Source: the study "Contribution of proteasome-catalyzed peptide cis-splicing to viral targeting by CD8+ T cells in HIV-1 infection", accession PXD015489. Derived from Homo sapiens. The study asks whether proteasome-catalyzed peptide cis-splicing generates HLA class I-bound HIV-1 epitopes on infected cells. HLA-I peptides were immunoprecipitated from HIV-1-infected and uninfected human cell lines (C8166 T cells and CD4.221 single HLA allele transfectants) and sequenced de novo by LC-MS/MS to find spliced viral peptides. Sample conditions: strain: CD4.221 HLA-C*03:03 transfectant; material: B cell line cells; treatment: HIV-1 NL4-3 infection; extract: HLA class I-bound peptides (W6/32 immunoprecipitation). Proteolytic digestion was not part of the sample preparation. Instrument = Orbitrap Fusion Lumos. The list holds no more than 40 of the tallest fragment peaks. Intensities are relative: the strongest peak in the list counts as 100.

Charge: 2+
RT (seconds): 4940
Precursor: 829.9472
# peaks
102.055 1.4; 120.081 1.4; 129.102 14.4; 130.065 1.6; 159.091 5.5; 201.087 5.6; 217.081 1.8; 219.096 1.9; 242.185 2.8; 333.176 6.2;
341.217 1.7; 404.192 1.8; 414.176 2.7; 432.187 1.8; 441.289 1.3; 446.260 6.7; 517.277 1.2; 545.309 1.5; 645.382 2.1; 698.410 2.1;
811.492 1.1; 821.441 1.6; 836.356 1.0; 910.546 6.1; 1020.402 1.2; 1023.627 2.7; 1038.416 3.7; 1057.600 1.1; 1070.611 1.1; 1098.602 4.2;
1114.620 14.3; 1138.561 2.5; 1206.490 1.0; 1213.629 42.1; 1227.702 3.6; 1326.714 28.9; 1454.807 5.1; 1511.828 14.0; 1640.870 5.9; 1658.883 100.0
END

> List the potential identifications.
TGSWIGLRNLDLKGE (almost certain, 99%)

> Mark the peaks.
1658.88 precursor | 1213.63 b11 | 1326.71 b12 | 1114.62 y10 | 1511.83 b14 | 446.26 y4 | 333.18 y3 | 159.09 imm(W) | 1454.81 b13 | 1098.60 b10 | 1227.70 y11 | 242.19 internal LK | 414.18 b4-H2O | 432.19 b4 | 404.19 a4 | 102.06 imm(E) | 1057.60 y9 | 1070.61 a10

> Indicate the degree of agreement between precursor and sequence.
Theoretical m/z 829.9467; mass error +0.6 ppm.

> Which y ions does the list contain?
y3, y4, y9, y10 and y11.

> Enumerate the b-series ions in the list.
b4, b10, b11, b12, b13 and b14.